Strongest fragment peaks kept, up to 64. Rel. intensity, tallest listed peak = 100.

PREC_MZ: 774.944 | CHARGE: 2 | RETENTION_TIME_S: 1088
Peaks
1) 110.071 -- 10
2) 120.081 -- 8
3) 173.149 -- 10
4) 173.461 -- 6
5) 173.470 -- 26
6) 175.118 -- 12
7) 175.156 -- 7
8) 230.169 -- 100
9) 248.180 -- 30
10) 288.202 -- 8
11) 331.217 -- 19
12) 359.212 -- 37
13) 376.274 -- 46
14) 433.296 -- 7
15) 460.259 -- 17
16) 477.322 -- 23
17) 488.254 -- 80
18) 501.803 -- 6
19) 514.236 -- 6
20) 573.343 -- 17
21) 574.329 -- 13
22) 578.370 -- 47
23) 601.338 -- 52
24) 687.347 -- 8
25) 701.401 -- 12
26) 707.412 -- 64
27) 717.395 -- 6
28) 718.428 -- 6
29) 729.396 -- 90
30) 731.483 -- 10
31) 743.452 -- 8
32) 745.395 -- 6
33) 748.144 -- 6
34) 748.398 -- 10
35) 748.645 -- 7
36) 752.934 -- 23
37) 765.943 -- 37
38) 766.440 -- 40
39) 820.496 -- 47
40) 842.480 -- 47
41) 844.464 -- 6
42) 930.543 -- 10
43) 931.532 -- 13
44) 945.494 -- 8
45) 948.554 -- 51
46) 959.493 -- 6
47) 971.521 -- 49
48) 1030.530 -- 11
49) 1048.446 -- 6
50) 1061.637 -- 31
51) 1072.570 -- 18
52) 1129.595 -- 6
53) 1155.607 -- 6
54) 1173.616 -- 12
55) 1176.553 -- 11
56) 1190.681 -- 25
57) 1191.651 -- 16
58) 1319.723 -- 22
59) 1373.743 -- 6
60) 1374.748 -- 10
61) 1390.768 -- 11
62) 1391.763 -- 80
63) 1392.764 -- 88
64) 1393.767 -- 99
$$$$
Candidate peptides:
1. [TMT6plex]-EEIQIETTK[TMT6plex] | almost certain, 99%
Elemental formula: C62[13C]8H119N13[15N]2O23
Share of listed intensity explained: 61%
Cleavages seen: 8 of 8
Organism: Chaetomium thermophilum
Residues the ladder does not order: none
Labelled peaks: 230.169 -> cleaved tag; 331.217 -> a1; 359.212 -> b1; 376.274 -> y1; 460.259 -> a2; 477.322 -> y2; 488.254 -> b2; 573.343 -> a3; 578.370 -> y3; 601.338 -> b3; 701.401 -> a4; 707.412 -> y4; 729.396 -> b4; 765.943 -> precursor-H2O++; 766.440 -> precursor-NH3++; 820.496 -> y5; 842.480 -> b5; 930.543 -> y6-H2O; 931.532 -> y6-NH3; 948.554 -> y6; 971.521 -> b6; 1061.637 -> y7; 1072.570 -> b7; 1155.607 -> b8-H2O; 1173.616 -> b8; 1190.681 -> y8

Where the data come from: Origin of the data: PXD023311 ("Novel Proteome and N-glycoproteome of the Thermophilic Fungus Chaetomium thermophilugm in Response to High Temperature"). The sample was obtained from Thermochaetoides thermophila. Proteins were cut into peptides with trypsin. Acquired on Q Exactive Plus with HCD.